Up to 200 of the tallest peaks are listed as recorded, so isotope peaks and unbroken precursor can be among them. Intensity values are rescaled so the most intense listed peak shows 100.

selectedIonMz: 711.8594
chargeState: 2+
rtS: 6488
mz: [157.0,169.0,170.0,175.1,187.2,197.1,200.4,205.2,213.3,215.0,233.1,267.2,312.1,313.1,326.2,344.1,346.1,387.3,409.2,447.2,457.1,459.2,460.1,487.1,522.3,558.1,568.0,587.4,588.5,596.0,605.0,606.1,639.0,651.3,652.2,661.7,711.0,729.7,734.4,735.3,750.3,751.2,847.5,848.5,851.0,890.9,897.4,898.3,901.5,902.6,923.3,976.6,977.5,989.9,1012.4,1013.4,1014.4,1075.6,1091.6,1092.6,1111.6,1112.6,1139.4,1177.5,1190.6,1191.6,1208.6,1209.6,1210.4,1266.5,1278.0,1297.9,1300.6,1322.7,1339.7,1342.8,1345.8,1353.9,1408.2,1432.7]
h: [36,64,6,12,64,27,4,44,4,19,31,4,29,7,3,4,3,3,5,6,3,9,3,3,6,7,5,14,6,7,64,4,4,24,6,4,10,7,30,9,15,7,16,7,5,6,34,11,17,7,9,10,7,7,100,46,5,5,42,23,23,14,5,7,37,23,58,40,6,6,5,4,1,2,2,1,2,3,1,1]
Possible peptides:
  TLPVDFVECLMR (99%)
Formula: C63H103N15O18S2
Calculated mass: 1421.7047 Da
Intensity explained: 54%
Backbone bonds with an ion: 8 of 11
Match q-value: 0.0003
Neutral mass: 1421.704 Da
Residues whose order the peaks leave open: T1-L2, C9-M11
Fragment assignments: y1-H2O 157.0, y1 175.1, a2 187.2, b2-H2O 197.1, b2 215.0, b3 312.1, y4 522.3, y10 2+ 605.0, y5 651.3, y5 isotope 652.2, y6 750.3, y6 isotope 751.2, y7 897.4, y7 isotope 898.3, b8 901.5, b8 isotope 902.6, y8 1012.4, y8 isotope 1013.4, y9 1111.6, y9 isotope 1112.6, y10 1208.6, y10 isotope 1209.6

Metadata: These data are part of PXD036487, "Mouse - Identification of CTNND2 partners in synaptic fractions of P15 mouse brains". Sample organism: Mus musculus. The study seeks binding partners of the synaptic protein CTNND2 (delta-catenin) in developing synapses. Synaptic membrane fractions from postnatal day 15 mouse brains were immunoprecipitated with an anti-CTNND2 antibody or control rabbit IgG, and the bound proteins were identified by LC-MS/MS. The sample: strain: Swiss; material: brain synaptic membrane fraction; time: postnatal day 15. Cleaved with trypsin. The spectra come from Orbitrap Fusion, and fragmentation was by HCD. Expect fragment mass errors of up to 0.5 m/z.